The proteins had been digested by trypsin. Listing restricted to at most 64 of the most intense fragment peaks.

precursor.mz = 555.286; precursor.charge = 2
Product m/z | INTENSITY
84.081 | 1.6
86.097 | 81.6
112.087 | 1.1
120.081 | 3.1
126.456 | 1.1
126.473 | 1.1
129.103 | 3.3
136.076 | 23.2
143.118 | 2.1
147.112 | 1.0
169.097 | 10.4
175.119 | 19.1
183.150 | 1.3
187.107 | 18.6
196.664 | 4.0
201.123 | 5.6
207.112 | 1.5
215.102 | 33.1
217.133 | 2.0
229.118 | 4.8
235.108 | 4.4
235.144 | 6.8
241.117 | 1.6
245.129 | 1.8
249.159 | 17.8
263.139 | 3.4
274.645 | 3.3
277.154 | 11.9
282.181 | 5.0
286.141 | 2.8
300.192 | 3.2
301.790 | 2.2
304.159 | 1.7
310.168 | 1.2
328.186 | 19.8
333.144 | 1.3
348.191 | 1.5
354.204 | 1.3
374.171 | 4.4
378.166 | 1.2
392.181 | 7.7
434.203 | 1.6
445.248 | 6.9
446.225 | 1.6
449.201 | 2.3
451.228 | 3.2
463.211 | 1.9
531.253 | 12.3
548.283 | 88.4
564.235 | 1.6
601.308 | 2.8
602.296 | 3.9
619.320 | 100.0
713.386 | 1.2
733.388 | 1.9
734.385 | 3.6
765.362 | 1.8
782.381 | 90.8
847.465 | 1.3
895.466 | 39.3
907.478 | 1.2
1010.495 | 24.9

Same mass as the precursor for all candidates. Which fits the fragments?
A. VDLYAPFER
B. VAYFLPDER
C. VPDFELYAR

Option A.

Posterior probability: 99%
Fragment matches:
175.119  y1
304.159  y2
451.228  y3
548.283  y4
274.645  y4 2+
619.320  y5
782.381  y6
895.466  y7
1010.495  y8
215.102  b2
328.186  b3
434.203  y3-NH3
531.253  y4-NH3
601.308  y5-H2O
602.296  y5-NH3
765.362  y6-NH3
187.107  a2
300.192  a3
169.097  internal AP
201.123  internal DL-CO
207.112  internal YA-CO
217.133  internal PF-CO
229.118  internal DL
235.108  internal YA
245.129  internal PF
249.159  internal LY-CO
277.154  internal LY
348.191  internal LYA
374.171  internal PFE
392.181  internal DLY
86.097  imm. L/I
112.087  imm. R-NH3
120.081  imm. F
136.076  imm. Y